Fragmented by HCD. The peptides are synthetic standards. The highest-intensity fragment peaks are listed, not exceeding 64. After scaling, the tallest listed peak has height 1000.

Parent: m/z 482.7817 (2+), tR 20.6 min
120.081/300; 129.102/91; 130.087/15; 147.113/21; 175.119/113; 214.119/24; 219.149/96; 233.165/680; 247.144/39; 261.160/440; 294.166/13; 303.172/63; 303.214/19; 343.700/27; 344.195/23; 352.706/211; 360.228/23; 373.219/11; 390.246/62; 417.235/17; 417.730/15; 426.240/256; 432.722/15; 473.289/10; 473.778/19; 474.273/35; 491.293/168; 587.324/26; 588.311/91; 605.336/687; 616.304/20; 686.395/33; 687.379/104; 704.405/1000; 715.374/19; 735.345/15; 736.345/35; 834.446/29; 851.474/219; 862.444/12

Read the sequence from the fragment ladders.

The precursor ion at m/z 482.7817 carries charge 2+, so its neutral mass is 963.549 Da.

The y-ion series, read from the C-terminus, with a start of 19.018 (water plus a proton):
y1 175.119: +156.101 = R
y2 303.214: +128.095 = K
y3 390.246: +87.032 = S
y4 491.293: +101.047 = T
y5 605.336: +114.043 = N
y6 704.405: +99.069 = V
y7 851.474: +147.069 = F
End of the y ladder to MH+: 113.08 = L/I

b ladder (N-terminus first), start = proton (1.007):
b2 261.160: +260.153 = a gap consistent with F + L/I
b3 360.228: +99.068 = V
b4 474.273: +114.045 = N

Peptide match LFVNTSKR; calc. mass 963.550 Da. Caveat: nothing in these steps tells L from I.

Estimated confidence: 99%
Peak assignments: y1 = 175.119, y2 = 303.214, y3 = 390.246, y4 = 491.293, y5 = 605.336, y5^2 = 303.172, y6 = 704.405, y6^2 = 352.706, y7 = 851.474, y7^2 = 426.240, b2 = 261.160, b3 = 360.228, b4 = 474.273, y3-17 = 373.219, y5-18 = 587.324, y5-17 = 588.311, y5-18^2 = 294.166, y6-18 = 686.395, y6-17 = 687.379, y6-18^2 = 343.700, y6-17^2 = 344.195, y7-17 = 834.446, y7-18^2 = 417.235, y7-17^2 = 417.730, a2 = 233.165, parent-18^2 = 473.778, VN internal = 214.119, FV-28 internal = 219.149, FV internal = 247.144, immonium F = 120.081